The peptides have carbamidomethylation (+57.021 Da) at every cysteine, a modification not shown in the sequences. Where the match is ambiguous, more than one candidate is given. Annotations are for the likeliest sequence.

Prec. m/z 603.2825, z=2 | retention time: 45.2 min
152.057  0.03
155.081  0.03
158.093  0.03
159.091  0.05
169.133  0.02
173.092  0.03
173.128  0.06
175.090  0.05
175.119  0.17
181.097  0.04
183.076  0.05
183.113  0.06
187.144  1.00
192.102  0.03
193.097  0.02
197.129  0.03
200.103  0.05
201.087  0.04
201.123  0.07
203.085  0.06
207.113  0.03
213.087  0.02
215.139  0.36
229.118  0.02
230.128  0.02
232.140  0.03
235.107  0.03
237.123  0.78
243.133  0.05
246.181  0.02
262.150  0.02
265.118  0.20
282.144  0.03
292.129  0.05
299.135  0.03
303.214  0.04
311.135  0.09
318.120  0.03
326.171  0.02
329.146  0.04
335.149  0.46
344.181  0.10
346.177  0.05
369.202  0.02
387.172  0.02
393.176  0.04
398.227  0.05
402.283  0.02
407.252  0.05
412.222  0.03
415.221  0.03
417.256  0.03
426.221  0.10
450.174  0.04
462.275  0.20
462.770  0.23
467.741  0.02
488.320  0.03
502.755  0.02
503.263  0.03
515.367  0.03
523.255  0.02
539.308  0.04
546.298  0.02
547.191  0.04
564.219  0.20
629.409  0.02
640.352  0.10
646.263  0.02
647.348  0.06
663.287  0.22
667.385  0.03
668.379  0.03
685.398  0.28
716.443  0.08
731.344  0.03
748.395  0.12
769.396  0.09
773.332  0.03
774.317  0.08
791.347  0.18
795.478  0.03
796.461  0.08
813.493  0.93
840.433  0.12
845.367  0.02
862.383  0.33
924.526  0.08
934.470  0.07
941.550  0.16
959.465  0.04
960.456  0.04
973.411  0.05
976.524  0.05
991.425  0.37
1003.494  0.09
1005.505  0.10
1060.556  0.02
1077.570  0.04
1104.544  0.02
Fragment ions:
158.093	y(1)-NH3
175.119	y(1)
187.144	a(2)
197.129	b(2)-H2O
215.139	b(2)
311.135	int(EAQ-H2O)
318.120	y(2)-NH3
326.171	b(3)-H2O
329.146	int(EAQ)
335.149	y(2)
344.181	b(3)
387.172	y(6)-H2O++
415.221	b(4)
450.174	y(3)
547.191	y(4)-NH3
564.219	y(4)
646.263	y(5)-NH3
663.287	y(5)
773.332	y(6)-H2O
774.317	y(6)-NH3
791.347	y(6)
862.383	y(7)
973.411	y(8)-H2O
991.425	y(8)
Best hit: TLEAQVNDCR (99%)
Modifications: only the fixed ones; Precursor error: -0.2 ppm; Bonds covered: 8 of 9; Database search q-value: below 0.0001; Organism: Ruegeria pomeroyi; Neutral mass: 1204.550 Da
Another precursor seems to contribute: TYQPSNLVRK [z=2] - b(2) 265.118, y(2) 303.214, b(3) 393.176, y(3) 402.283, y(4) 515.367, y(5) 629.409, y(6) 716.443, y(7) 813.493, y(8) 941.550

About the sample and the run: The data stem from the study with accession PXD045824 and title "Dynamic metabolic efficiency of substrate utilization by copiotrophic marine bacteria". The study covers Alteromonas macleodii and Ruegeria pomeroyi DSS-3. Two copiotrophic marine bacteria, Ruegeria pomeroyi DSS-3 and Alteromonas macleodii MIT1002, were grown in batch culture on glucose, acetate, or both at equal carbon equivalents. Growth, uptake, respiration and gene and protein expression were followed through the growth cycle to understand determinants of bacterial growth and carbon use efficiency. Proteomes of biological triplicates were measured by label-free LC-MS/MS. Sample details: strain: DSS-3; material: cells; medium: glucose + acetate. The digestion used trypsin. Measured on Orbitrap Fusion.